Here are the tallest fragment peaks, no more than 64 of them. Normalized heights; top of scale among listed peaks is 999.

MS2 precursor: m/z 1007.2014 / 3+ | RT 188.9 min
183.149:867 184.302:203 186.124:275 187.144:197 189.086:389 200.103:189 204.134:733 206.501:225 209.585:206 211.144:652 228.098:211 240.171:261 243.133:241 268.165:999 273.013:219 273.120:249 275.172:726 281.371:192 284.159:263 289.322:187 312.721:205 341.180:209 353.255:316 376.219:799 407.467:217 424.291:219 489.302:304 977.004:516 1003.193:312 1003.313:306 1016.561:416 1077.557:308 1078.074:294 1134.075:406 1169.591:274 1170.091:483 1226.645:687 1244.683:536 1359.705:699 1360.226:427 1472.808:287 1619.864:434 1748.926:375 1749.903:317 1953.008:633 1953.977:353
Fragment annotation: 204.134 y2 +GK, 275.172 y3 +A, 376.219 y4 +T, 489.302 y5 +L, 1016.561 y9, 1244.683 y11 +LD, 1359.705 y12 +D, 1472.808 y13 +I, 1619.864 y14 +F, 1748.926 y15 +E, 1953.008 y17 +GF, 977.004 y17 2+, 1134.075 y20 2+ +NSL, 1169.591 y21 2+ +A, 189.086 b2 +ST, 186.124 y2-H2O, 284.159 b3-H2O, 341.180 b4-H2O, 183.149 int(PL-CO), 211.144 int(PL), 243.133 int(EI), 268.165 int(IGP), 273.120 int(ANS), 1170.091 y21 2+ isotope
Assignment: STIGPLLANSLGFEFIDLDREIELTAGK
ID confidence: 0.99
Elemental formula: C136H219N33O44
Error: -3.0 ppm
Cleavages seen: 14 of 27
Source protein: Shikimate kinase (aroK, Q8KCL0)
Species: Chlorobaculum tepidum
Measured neutral mass: 3018.582 Da

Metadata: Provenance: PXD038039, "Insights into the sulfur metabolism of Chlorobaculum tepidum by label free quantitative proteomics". The sample is from Chlorobaculum tepidum TLS. Recorded for this sample: material: whole cell lysate; time: 40 hours post incubation. Enzymatic digestion was performed using trypsin. Note that fragmentation was by HCD.